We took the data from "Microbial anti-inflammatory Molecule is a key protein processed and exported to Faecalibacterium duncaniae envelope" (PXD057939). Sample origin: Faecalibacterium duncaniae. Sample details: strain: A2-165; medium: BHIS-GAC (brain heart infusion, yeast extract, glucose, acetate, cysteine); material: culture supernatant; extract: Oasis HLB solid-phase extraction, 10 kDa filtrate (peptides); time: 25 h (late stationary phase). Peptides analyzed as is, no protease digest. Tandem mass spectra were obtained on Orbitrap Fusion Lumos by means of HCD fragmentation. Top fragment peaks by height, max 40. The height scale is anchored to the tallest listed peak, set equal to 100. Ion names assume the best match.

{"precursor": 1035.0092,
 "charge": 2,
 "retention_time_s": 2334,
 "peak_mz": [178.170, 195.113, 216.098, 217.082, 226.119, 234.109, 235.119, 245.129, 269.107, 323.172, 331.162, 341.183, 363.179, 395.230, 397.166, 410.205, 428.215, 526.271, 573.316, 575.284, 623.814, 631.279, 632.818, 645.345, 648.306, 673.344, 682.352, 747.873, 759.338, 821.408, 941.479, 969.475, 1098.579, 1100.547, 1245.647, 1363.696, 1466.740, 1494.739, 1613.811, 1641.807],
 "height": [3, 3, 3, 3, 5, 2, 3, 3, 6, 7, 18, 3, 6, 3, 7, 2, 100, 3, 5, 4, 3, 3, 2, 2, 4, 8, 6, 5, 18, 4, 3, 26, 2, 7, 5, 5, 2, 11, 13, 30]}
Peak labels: 234.109 y(2)+ +QS | 331.162 y(3)+ +P | 428.215 y(4)+ +P | 575.284 y(5)+ +F | 1100.547 y(10)+ | 269.107 b(2)+ +MH | 397.166 b(3)+ +Q | 631.279 b(5)+ +PH | 759.338 b(6)+ +Q | 969.475 b(8)+ +PL | 632.818 b(11)++ +PPT | 1363.696 b(12)+ +V | 682.352 b(12)++ | 1494.739 b(13)+ +M | 747.873 b(13)++ | 1641.807 b(14)+ +F | 821.408 b(14)++ | 216.098 y(2)-H2O+ | 217.082 y(2)-NH3+ | 410.205 y(4)-H2O+ | 623.814 b(11)-H2O++ | 673.344 b(12)-H2O++ | 941.479 a(8)+ | 1466.740 a(13)+ | 1613.811 a(14)+ | 195.113 PP internal | 226.119 QP internal | 235.119 PH internal | 245.129 FP internal | 323.172 PPQ internal | 363.179 HQP internal | 395.230 PPTV internal | 526.271 PPTVM internal | 573.316 PHQPL internal
Suggested sequence: MHQPHQPLPPTVMFPPQS (almost certain)
Modifications: none
Chemical formula: C94H141N25O24S2
Intensity explained: 94%
Bonds covered: 11 of 17
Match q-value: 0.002
Protein match: Beta-casein (CSN2, P02666)
Organism: Bos taurus